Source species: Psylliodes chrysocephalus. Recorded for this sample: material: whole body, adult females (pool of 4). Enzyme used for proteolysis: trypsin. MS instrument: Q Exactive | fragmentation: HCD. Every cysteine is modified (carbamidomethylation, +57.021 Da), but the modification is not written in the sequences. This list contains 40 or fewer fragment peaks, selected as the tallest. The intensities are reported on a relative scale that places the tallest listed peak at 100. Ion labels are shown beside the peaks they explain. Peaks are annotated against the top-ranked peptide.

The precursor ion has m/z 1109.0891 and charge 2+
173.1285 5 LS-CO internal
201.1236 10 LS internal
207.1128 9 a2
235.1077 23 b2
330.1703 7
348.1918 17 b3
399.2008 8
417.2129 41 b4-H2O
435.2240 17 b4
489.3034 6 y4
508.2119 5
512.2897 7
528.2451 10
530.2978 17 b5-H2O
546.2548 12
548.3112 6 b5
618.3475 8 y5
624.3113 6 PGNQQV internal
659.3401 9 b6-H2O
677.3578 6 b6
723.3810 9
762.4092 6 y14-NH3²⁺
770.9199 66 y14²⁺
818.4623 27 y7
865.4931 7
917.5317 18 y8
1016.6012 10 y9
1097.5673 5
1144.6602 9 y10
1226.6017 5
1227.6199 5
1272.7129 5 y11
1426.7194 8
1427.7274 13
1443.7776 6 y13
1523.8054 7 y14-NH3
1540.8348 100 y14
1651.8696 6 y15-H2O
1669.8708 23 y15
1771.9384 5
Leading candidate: SFLSIEPGNQQVVSLEQTIK
Conf.: almost certain
Also possible: none found
Modified residues: none; Formula: C98H161N25O33; Backbone bonds with an ion: 13 of 19; Precursor neutral mass: 2216.164 Da